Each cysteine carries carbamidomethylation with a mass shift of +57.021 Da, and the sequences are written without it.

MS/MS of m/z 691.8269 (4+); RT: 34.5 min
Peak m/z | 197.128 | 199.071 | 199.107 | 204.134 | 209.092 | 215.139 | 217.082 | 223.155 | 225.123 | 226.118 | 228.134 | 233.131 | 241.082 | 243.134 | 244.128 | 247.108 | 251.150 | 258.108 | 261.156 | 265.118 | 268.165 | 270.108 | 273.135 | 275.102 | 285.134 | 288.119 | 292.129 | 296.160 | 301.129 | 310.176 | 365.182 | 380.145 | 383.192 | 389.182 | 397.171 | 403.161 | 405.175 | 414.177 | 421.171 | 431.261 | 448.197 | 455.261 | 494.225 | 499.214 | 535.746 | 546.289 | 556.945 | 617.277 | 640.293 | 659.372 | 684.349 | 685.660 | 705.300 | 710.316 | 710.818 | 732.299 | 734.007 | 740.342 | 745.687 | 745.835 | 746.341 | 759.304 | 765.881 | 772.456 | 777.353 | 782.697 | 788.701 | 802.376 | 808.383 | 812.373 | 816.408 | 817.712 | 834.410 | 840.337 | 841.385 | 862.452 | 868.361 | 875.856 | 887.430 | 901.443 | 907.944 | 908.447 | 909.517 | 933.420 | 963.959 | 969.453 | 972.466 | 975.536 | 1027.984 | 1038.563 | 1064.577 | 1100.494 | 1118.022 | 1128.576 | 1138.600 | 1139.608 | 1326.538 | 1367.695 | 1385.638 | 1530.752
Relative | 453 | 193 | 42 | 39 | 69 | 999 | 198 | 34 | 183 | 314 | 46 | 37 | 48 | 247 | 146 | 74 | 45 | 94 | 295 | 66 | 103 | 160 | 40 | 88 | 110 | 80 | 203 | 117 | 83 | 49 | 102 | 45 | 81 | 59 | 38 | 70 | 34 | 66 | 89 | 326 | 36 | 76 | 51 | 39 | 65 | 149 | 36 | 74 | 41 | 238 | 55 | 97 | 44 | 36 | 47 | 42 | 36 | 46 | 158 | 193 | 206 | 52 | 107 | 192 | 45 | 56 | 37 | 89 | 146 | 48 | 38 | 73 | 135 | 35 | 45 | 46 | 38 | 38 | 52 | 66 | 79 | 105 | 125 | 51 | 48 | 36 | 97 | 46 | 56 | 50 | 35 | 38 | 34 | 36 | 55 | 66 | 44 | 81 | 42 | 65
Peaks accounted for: 199.071 internal SE-H2O, 215.139 a(2), 217.082 internal SE, 223.155 internal HL-CO, 225.123 b(2)-H2O, 228.134 internal LN, 243.134 b(2), 244.128 y(2)-NH3, 251.150 internal HL, 258.108 internal QE, 261.156 y(2), 270.108 internal ASE-H2O, 273.135 internal HY-CO, 285.134 internal FH, 288.119 internal ASE, 292.129 internal YQ, 296.160 b(3)-H2O, 301.129 internal HY, 380.145 internal SEY, 383.192 b(4)-H2O, 403.161 internal EYQ-H2O, 405.175 internal QEF, 414.177 internal EFH, 421.171 internal EYQ, 431.261 y(4), 448.197 internal FHY, 455.261 y(8)++, 546.289 y(5), 659.372 y(6), 684.349 y(12)++, 740.342 b(18)+++, 745.687 y(18)+++, 765.881 y(13)++, 772.456 y(7), 788.701 y(19)+++, 817.712 y(20)+++, 834.410 y(14)++, 841.385 y(21)+++, 907.944 y(15)++, 908.447 y(15)++ isotope, 909.517 y(8), 963.959 y(16)-NH3++, 972.466 y(16)++, 1027.984 y(17)-NH3++, 1038.563 y(9), 1118.022 y(18)++, 1367.695 y(12), 1530.752 y(13)
Hits:
* ELASEYQEFHYSNQEHLLDGLNK - 99%
Modifications: none
Formula: C122H178N32O42
Theoretical neutral mass: 2763.2776 Da
Mass error: +0.3 ppm
Bond coverage: 16 of 22
Protein: N-acetylglucosamine repressor (nagC, B6EHL4)
Species: Aliivibrio salmonicida
Neutral mass: 2763.278 Da
Residues whose order the peaks leave open: E1-L2, Y6-Q7, S12-Q14, G20-L21, N22-K23

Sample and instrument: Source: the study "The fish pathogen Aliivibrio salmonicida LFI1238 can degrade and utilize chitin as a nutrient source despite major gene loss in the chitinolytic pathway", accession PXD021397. Material from Aliivibrio salmonicida LFI1238 was analysed. Proteins were cut into peptides with trypsin. The spectra come from Q Exactive, and fragmentation was by HCD.